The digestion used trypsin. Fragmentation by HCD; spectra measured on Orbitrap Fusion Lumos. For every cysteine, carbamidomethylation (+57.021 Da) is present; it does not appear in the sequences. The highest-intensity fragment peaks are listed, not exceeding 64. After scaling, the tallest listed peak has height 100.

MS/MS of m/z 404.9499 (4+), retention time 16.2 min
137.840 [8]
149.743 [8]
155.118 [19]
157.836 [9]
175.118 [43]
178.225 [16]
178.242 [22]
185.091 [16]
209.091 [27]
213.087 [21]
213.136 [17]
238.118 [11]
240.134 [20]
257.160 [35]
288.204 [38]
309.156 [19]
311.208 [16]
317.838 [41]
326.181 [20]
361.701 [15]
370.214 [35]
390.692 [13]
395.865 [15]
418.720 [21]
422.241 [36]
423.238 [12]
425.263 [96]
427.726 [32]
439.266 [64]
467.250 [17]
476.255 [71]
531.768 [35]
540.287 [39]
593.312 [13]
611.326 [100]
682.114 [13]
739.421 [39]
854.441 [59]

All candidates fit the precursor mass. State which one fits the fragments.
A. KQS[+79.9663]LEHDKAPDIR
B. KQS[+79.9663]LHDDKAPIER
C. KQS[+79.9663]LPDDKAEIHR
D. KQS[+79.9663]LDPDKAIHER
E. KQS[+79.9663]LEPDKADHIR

It's E: KQS[+79.9663]LEPDKADHIR.

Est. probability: 0.99
Fragment ions:
* 611.326 = y5
* 425.263 = y3
* 476.255 = y8^2
* 439.266 = b4-H3PO4
* 854.441 = y7
* 175.118 = y1
* 317.838 = y8^3
* 540.287 = y4
* 739.421 = y6
* 288.204 = y2
* 370.214 = y6^2
* 257.160 = b2
* 531.768 = y9-H2O^2
* 427.726 = y7^2
* 213.087 = int(PD)
* 418.720 = y7-H2O^2
* 326.181 = b3-H3PO4
* 240.134 = b2-NH3
* 467.250 = y8-H2O^2
* 213.136 = y3^2
* 185.091 = int(PD-CO)
* 361.701 = y6-NH3^2
* 390.692 = b7-H3PO4^2
* 593.312 = y5-H2O